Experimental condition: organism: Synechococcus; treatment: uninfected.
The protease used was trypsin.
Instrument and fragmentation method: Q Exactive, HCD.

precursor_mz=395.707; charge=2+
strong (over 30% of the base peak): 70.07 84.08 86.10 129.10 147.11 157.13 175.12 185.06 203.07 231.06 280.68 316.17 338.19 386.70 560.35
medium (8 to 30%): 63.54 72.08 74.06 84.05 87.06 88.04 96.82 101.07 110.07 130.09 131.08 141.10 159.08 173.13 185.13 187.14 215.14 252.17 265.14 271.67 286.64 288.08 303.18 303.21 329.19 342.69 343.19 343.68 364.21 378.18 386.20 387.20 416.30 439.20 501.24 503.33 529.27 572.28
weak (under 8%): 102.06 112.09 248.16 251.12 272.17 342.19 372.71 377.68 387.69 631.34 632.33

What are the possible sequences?
1. DDGSIKR 99%

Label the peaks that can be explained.
175.12 y1, 303.21 y2, 416.30 y3, 503.33 y4, 252.17 y4^2, 560.35 y5, 280.68 y5^2, 338.19 y6^2, 231.06 b2, 288.08 b3, 271.67 y5-H2O^2, 329.19 y6-H2O^2, 88.04 a1, 203.07 a2, 386.70 p-H2O^2, 387.20 p-NH3^2, 84.08 imm K-NH3, 86.10 imm L/I, 112.09 imm R-NH3

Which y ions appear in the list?
y1, y2, y3, y4, y5 and y6.

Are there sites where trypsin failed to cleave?
It contains 1, located after K6.